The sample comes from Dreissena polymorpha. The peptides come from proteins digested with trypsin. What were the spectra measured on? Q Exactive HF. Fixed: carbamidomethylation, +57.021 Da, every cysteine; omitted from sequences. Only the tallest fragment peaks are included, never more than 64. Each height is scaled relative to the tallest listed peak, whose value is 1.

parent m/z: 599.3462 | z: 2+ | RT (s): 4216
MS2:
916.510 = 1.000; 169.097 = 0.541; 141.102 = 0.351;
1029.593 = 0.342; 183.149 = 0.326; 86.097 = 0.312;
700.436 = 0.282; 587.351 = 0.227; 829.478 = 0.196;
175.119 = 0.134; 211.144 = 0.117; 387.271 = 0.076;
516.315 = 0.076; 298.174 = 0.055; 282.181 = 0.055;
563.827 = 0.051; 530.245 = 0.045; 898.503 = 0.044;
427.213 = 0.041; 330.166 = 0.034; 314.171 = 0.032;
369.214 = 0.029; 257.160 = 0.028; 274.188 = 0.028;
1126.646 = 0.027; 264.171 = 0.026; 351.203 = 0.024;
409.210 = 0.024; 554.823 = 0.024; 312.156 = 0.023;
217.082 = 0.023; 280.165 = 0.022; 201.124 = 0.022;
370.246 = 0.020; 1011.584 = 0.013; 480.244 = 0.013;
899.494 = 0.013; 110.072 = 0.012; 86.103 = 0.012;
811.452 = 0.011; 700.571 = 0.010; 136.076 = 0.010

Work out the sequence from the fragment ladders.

With m/z 599.3462 and charge 2+, the precursor has a neutral mass of 1196.678 Da.

y ions, from the C-terminus, starting at water plus a proton (19.018):
y1 175.119: +156.101 = R
y2 274.188: +99.069 = V
y3 387.271: +113.083 = L/I
y4 516.315: +129.044 = E
y5 587.351: +71.036 = A
y6 700.436: +113.085 = L/I
y7 829.478: +129.042 = E
y8 916.510: +87.032 = S
y9 1029.593: +113.083 = L/I
y10 1126.646: +97.053 = P
MH+ - last y ion: 71.04 = A

Here is the b series, read from the N-terminus and starting from a proton (1.007):
b2 169.097: +168.090 = maybe A + P; order not shown
b3 282.181: +113.084 = L/I
b4 369.214: +87.033 = S

It matches APISELAEIVR, which is 1196.676 Da by calculation. These steps cannot tell L from I.

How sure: 99%
Assigned peaks: L/I immonium at 86.097, a2 at 141.102, b2 at 169.097, y1 at 175.119, int(PI-CO) at 183.149, int(IS) at 201.124, int(PI) at 211.144, int(SE) at 217.082, y2-NH3 at 257.160, b3-H2O at 264.171, y2 at 274.188, int(PIS-H2O) at 280.165, b3 at 282.181, int(PIS) at 298.174, int(ISE-H2O) at 312.156, int(ELA) at 314.171, int(ISE) at 330.166, b4-H2O at 351.203, b4 at 369.214, y3-NH3 at 370.246, y3 at 387.271, b5-H2O at 480.244, y4 at 516.315, y10-H2O++ at 554.823, y10++ at 563.827, y5 at 587.351, y6 at 700.436, y7 at 829.478, y8-H2O at 898.503, y8 at 916.510, y9-H2O at 1011.584, y9 at 1029.593, y10 at 1126.646